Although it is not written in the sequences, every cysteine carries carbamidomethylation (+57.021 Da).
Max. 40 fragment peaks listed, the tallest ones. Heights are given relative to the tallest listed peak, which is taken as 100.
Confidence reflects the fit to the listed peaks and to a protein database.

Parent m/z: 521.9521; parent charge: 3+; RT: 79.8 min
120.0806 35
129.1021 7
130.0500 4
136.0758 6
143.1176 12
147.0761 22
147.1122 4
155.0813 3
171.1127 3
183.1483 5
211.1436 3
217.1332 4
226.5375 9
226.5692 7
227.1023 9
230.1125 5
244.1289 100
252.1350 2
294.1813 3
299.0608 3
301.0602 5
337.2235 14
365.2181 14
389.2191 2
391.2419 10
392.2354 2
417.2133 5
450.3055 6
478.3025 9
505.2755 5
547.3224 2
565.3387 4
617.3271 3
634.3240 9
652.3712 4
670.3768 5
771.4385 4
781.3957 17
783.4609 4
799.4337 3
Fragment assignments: imm. F at 120.0806 | y1-H2O at 129.1021 | y1 at 147.1122 | y2 at 294.1813 | b7^2 at 392.2354 | y4 at 505.2755 | y5 at 634.3240 | b6-H2O at 652.3712 | b6 at 670.3768 | y6 at 781.3957 | b7 at 783.4609
Sequences that fit: {"LKEELGLFENPFK": 0.99}
Calculated monoisotopic mass: 1562.8344 Da | Precursor mass error: +0.0 ppm | Intensity explained: 26% | Backbone bonds with an ion: 6 of 12 | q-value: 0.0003 | From protein: beta-glucosidase (CBS1_03500, A0ABX5QRK7) | Observed mass: 1562.834 Da

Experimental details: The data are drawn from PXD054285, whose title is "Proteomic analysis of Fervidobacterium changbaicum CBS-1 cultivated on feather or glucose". The sample was taken from Fervidobacterium changbaicum. Sample details: strain: CBS-1; genome: CP026721. The protease here was trypsin. Data acquired on Orbitrap Exploris 480.